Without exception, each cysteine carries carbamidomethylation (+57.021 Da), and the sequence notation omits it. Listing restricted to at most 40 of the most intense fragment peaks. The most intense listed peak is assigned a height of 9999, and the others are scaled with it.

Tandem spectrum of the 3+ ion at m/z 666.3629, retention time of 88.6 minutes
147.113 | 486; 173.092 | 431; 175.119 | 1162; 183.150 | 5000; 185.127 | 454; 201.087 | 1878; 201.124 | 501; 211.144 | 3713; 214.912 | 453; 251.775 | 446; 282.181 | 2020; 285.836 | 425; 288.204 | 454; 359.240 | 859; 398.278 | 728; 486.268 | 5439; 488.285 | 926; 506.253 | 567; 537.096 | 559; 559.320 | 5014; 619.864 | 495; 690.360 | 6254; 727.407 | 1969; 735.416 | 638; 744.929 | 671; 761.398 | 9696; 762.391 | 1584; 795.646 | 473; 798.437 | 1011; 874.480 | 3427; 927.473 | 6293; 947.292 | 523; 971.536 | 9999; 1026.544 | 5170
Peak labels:
175.119,y1
288.204,y2
359.240,y3
488.285,y4
559.320,y5
690.360,y6
761.398,y7
874.480,y8
971.536,y9
486.268,y9²⁺
398.278,b4
727.407,b7
798.437,b8
927.473,b9
1026.544,b10
282.181,b3-NH3
173.092,int. EA-CO
183.150,int. PL-CO
185.127,int. LA
201.087,int. EA
211.144,int. PL
First choice: AKVVEAEAEVPLAMAEALR
How sure: firm
Modified residues: none
Elemental formula: C87H149N23O28S
Share of listed intensity explained: 90%
Backbone bonds with an ion: 13 of 18
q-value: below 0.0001
Protein match: Flotillin-like protein FloA (floA, P54466)
Protein positions: 274-292
Protein's organism: Bacillus subtilis
Precursor neutral mass: 1996.067 Da

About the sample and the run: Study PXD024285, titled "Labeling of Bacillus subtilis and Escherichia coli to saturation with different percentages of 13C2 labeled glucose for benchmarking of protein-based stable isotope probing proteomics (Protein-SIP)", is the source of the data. Species in the dataset: Escherichia coli and Bacillus subtilis subsp. subtilis 6051-HGW. Benchmark for protein-based stable isotope probing: Escherichia coli and Bacillus subtilis pure cultures were grown to saturation labeling with glucose in which 0 to 10% was replaced by single-carbon labeled 13C2 glucose (eight levels, triplicate cultures). Proteomes were measured to test algorithms estimating 13C content of peptides. Sample conditions: strain: ATCC 6051; material: cells; medium: Bacillus minimal medium with glucose; treatment: glucose-2-13C labeling; dose: 0% 13C2 glucose (natural abundance). The protease here was trypsin. Spectra were acquired by HCD fragmentation; the instrument was Q Exactive Plus.